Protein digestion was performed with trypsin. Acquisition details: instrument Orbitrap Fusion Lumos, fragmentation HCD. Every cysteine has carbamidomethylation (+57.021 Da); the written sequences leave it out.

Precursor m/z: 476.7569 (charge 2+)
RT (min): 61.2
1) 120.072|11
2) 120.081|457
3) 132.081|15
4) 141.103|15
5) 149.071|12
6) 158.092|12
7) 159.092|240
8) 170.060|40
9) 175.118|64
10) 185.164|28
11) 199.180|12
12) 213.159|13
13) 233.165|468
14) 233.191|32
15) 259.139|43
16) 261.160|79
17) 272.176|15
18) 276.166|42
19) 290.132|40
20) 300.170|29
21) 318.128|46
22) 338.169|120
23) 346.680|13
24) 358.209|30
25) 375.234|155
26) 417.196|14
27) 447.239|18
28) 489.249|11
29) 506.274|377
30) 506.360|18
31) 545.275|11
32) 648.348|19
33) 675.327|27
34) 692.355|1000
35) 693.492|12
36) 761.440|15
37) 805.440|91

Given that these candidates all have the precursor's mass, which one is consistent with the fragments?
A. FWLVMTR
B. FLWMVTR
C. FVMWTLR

B
b and y ion matches: 5 for A, 9 for B and 2 for C.

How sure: 0.99
Assigned peaks:
ion	m/z
y1	175.12
y2	276.17
y3	375.23
y4	506.27
y5	692.36
y5^2	346.68
y6	805.44
b2	261.16
b3	447.24
y1-NH3	158.09
y2-NH3	259.14
y3-NH3	358.21
y4-NH3	489.25
y5-NH3	675.33
y5-NH3^2	338.17
a2	233.17
int. LW-CO	272.18
int. WM-CO	290.13
int. LW	300.17
int. WM	318.13
int. WMV	417.20
imm(F)	120.08
imm(W)	159.09